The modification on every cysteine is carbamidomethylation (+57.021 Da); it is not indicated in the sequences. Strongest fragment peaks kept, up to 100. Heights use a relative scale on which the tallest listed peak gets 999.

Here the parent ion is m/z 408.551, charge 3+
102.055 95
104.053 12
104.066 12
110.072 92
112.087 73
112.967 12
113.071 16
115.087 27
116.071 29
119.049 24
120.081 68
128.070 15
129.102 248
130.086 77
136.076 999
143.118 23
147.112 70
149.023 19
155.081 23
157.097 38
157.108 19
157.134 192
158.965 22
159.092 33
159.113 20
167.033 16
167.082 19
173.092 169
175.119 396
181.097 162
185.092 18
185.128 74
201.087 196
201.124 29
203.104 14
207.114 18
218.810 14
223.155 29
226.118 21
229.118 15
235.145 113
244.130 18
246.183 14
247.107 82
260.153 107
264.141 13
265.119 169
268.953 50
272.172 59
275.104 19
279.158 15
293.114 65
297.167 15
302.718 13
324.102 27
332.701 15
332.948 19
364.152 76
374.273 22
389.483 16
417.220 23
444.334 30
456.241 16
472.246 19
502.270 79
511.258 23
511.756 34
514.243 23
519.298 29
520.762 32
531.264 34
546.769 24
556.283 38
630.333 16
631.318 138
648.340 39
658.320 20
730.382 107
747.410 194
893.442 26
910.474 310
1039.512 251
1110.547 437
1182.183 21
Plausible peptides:
#1 IAEYVETSRR, probability 99%
Modified residues: none
Backbone bonds with an ion: 7 of 9
Identified fragments:
* 102.055 = immonium E
* 112.087 = immonium R-NH3
* 136.076 = immonium Y
* 157.108 = y1-H2O
* 157.134 = a2
* 173.092 = internal-AE-CO
* 175.119 = y1
* 185.128 = b2
* 201.087 = internal-AE
* 201.124 = internal-VE-CO
* 229.118 = internal-VE
* 260.153 = y4++
* 265.119 = internal-EY-CO
* 275.104 = internal-EY-H2O
* 293.114 = internal-EY
* 364.152 = internal-AEY
* 502.270 = y4-NH3
* 511.258 = y8-H2O++
* 519.298 = y4
* 546.769 = y9-H2O++
* 630.333 = y5-H2O
* 631.318 = y5-NH3
* 648.340 = y5
* 730.382 = y6-NH3
* 747.410 = y6
* 910.474 = y7
* 1039.512 = y8
* 1110.547 = y9

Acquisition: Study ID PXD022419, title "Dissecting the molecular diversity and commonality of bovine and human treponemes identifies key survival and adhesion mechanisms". Conditions of this sample: material: cell pellet. Peptides were produced with trypsin as the protease. The mass spectrometer used for acquisition was Q Exactive.